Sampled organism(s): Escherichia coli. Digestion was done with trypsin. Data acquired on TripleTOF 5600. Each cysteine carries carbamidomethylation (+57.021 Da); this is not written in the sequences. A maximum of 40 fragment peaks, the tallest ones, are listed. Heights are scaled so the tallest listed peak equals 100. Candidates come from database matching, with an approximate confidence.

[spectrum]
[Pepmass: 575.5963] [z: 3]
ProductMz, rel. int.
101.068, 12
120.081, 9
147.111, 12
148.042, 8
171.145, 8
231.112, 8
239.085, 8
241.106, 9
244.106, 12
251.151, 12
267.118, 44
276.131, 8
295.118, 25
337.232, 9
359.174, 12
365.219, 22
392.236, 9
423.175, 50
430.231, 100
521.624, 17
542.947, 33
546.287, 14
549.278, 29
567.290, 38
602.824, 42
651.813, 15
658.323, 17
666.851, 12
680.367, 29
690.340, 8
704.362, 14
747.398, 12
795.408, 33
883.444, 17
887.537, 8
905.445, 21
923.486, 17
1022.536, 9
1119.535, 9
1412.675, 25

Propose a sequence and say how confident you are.
M(ox)FQLS(ph)VQDIHPGEK [0.99]

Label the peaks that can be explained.
120.081,imm. F
147.111,y1
251.151,int IH
267.118,a2
295.118,b2
359.174,b3-CH4SO
423.175,b3
430.231,y4
542.947,precursor-H3PO4³⁺
546.287,y10-H3PO4²⁺
549.278,y5-H2O
567.290,y5
602.824,y11-H3PO4²⁺
651.813,y11²⁺
666.851,y12-H3PO4²⁺
680.367,y6
704.362,b6-H3PO4
795.408,y7
905.445,y8-H2O
1022.536,y9
1412.675,y12-H2O

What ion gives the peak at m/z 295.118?
m/z 295.118: b2, the first 2 residues (MF), charge 1+.

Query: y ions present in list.
y1, y4, y5, y6, y7, y9 and y11.

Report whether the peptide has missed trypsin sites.
It has none.